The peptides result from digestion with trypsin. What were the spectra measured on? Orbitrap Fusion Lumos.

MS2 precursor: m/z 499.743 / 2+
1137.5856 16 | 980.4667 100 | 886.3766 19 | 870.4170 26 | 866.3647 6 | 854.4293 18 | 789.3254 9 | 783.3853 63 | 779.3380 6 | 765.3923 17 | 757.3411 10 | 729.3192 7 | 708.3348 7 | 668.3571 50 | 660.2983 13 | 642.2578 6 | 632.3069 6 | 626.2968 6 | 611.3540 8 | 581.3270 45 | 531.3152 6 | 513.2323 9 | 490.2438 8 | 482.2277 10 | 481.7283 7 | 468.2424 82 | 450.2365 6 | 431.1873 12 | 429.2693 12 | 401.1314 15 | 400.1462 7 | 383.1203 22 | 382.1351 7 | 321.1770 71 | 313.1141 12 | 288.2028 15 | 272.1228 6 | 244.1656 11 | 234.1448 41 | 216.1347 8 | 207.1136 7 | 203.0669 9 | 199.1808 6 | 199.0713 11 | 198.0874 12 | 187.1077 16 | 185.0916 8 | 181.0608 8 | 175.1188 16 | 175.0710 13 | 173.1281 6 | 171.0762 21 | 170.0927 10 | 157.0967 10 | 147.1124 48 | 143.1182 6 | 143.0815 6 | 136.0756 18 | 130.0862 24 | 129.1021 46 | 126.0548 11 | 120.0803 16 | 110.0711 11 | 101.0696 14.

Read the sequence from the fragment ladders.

Precursor neutral mass is 997.471 Da (m/z 499.743, charge state 2+).

Start at 19.018 (water plus a proton) and follow the y series from the C-terminus:
y1 147.1124: +128.0946 = K
y2 234.1448: +87.0324 = S
y3 321.1770: +87.0322 = S
y4 468.2424: +147.0654 = F
y5 581.3270: +113.0846 = L/I
y6 668.3571: +87.0301 = S
y7 783.3853: +115.0282 = tentatively D
y8 870.4170: +87.0317 = S
Spacing between the final y ion and MH+: 128.06 = Q

The steps fix QS{115.0282}SLFSSK, where a mass stands for residues that they leave open. I and L are not distinguished.

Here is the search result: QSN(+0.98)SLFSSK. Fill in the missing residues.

Gap 115.0282 -> N(+0.98) (115.027)
Total: 997.472 Da calculated, 997.471 Da from the precursor.

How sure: 99%
Explained peaks: 147.1124 = y1; 234.1448 = y2; 321.1770 = y3; 468.2424 = y4; 581.3270 = y5; 668.3571 = y6; 783.3853 = y7; 870.4170 = y8; 129.1021 = y1-H2O; 130.0862 = y1-NH3; 216.1347 = y2-H2O; 450.2365 = y4-H2O; 198.0874 = b2-H2O; 199.0713 = b2-NH3; 313.1141 = b3-H2O; 400.1462 = b4-H2O; 401.1314 = b4-NH3; 513.2323 = b5-H2O; 660.2983 = b6-H2O; 101.0696 = a1; 175.0710 = SS internal; 203.0669 = SN(+0.98) internal; 120.0803 = F immonium